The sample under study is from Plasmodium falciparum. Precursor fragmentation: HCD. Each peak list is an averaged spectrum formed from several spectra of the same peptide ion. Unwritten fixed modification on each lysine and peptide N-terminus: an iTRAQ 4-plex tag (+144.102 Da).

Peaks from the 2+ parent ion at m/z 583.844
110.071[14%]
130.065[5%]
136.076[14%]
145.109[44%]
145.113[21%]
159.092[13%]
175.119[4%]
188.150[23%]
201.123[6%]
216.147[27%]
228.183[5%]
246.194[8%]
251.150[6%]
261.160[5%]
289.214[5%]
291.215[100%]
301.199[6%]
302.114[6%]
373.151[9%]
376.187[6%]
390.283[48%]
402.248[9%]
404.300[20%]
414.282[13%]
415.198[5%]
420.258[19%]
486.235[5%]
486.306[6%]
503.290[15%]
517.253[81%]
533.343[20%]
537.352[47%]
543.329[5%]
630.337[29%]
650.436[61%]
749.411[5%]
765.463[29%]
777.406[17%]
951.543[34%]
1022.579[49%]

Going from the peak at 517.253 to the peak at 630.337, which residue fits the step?
They sit 113.084 apart, and that matches leucine or isoleucine (L/I) (residue mass 113.084).

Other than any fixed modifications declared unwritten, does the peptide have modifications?
None.

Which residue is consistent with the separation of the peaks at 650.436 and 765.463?
Subtraction gives 115.027, which matches the residue mass of aspartate (D) (115.027).

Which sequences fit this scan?
  AWDLFVK - 99%

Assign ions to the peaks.
whole tag 145.109 | imm. W 159.092 | a1 188.150 | b1 216.147 | internal-LF 261.160 | y1 291.215 | internal-WD 302.114 | internal-DLF 376.187 | y2 390.283 | internal-WDL 415.198 | b3 517.253 | y3 537.352 | b4 630.337 | y4 650.436 | a5 749.411 | y5 765.463 | b5 777.406 | y6 951.543